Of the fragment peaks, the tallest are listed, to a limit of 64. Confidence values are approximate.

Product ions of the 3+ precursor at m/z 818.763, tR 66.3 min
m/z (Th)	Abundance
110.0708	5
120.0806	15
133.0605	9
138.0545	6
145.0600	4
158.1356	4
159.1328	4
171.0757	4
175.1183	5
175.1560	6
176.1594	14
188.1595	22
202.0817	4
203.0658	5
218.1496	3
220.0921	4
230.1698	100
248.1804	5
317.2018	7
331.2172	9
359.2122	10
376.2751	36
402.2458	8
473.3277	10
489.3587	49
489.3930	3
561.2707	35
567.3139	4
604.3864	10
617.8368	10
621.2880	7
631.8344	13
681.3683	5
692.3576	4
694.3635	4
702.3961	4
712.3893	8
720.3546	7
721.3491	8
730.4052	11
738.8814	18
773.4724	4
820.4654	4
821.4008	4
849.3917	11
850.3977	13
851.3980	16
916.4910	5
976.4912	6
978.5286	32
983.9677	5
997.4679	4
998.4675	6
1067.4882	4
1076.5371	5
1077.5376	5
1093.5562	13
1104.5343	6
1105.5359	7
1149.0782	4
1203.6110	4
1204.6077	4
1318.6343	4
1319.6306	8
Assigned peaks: 230.1698 cleaved tag, 489.3587 y2, 376.2751 y1, 561.2707 b3, 978.5286 y7, 738.8814 b9 2+, 1093.5562 y8, 631.8344 b7 2+, 359.2122 b1, 604.3864 y3, 331.2172 a1, 1077.5376 y8-NH3 isotope, 1076.5371 y8-NH3, 681.3683 b8 2+, 567.3139 b6 2+, 702.3961 internal-TK(+229.16)NE, 820.4654 y5
Possible sequences:
1. (+229.16)-ESDTK(+229.16)NEVN(+0.98)GTSEDIK(+229.16): 99%
PTMs: a TMT 6/10/11-plex tag on the N-terminus, a TMT 6/10/11-plex tag on K5, deamidation on N9 and a TMT 6/10/11-plex tag on K16
Elemental formula: C94[13C]12H175N22[15N]3O40
Residues whose order the peaks leave open: S2-D3, T4-N6, G10-T11, S12-E13

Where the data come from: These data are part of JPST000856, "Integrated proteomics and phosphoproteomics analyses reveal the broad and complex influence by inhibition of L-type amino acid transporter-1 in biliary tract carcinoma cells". Sampled organism(s): Homo sapiens. Sample conditions: strain: KKU-100; material: biliary tract cancer cells; extract: whole proteome. The proteins had been digested by trypsin. Instrument: Q Exactive.